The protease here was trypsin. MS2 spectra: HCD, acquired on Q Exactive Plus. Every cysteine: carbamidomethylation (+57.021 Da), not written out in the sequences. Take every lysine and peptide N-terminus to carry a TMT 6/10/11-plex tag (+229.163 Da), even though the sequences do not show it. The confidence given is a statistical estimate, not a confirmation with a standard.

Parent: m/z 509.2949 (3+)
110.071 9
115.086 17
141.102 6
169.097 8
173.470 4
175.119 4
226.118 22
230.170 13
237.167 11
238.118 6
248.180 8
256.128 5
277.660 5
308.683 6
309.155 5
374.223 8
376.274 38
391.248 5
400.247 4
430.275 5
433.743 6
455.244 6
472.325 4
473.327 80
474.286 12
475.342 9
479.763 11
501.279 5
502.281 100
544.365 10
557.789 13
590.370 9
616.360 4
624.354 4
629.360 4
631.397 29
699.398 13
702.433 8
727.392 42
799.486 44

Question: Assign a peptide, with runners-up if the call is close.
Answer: {"GSQPQPASAPK": "high"}

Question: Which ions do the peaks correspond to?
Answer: 376.274 [y1], 473.327 [y2], 237.167 [y2 2+], 544.365 [y3], 631.397 [y4], 702.433 [y5], 799.486 [y6], 400.247 [y6 2+], 374.223 [b2], 502.281 [b3], 727.392 [b5], 474.286 [a3], 699.398 [a5], 141.102 [internal PA-CO], 169.097 [internal PA], 226.118 [internal QP], 238.118 [internal PAS-H2O], 256.128 [internal PAS], 230.170 [tag ion]

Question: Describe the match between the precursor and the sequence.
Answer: Calculated m/z 509.2961 implies an error of -2.4 ppm.

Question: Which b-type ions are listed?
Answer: b2, b3 and b5.